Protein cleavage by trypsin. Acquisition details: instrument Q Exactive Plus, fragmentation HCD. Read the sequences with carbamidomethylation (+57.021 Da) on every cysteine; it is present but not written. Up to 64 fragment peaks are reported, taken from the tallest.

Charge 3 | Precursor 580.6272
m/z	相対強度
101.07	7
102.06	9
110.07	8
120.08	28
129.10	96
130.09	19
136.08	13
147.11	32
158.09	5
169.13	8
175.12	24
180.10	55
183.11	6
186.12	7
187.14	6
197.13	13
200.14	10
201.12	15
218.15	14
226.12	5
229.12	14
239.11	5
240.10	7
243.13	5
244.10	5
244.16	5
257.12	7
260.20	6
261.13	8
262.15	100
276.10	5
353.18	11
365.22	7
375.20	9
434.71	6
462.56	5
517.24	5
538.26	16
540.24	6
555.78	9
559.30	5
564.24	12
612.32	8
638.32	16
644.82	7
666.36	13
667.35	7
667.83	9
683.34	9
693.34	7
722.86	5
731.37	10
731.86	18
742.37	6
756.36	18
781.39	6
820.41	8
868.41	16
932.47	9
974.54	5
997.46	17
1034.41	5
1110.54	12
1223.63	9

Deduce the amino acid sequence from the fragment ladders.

At charge 3+, a precursor m/z of 580.6272 gives a neutral mass of 1738.860 Da.

y series, read from the C-terminus, starting from water plus a proton (19.018):
y1 175.12: +156.10 = R
y3 375.20: +200.08 = maybe A + E; order not shown
y4 538.26: +163.06 = Y
y5 666.36: +128.10 = K
y6 781.39: +115.03 = D
y7 868.41: +87.02 = S
y8 997.46: +129.05 = E
y9 1110.54: +113.08 = L/I
y10 1223.63: +113.09 = L/I
The last y ion falls 516.24 short of MH+, which corresponds to a stretch of undetermined residues

b ladder from the N-terminus, baseline proton = 1.007:
b2 261.13: +260.12 = maybe L/I + M(+15.99), or P + Y; order not shown
b4 517.24: +256.11 = perhaps Q + Q

These steps get as far as [260.12][256.11]LLESDKY[200.08]R, leaving the gaps open. L = Leu or Ile.

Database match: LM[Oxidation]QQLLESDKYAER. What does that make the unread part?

The gap of 260.12 is LM[Oxidation], calculated 260.119.
The gap of 256.11 is QQ, calculated 256.117.
The gap of 200.08 is AE, calculated 200.080.
Whole peptide: calculated 1738.856 Da, measured 1738.860.

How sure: 0.99
Interpreted peaks:
101.07: immonium Q
102.06: immonium E
136.08: immonium Y
158.09: y1-NH3
175.12: y1
197.13: b2-CH4SO
261.13: b2
375.20: y3
434.71: y7(2+)
517.24: b4
538.26: y4
555.78: y9(2+)
559.30: p-CH4SO(3+)
612.32: y10(2+)
666.36: y5
667.83: y11-NH3(2+)
683.34: b11(2+)
731.37: y12-H2O(2+)
731.86: y12-NH3(2+)
781.39: y6
868.41: y7
997.46: y8
1110.54: y9
1223.63: y10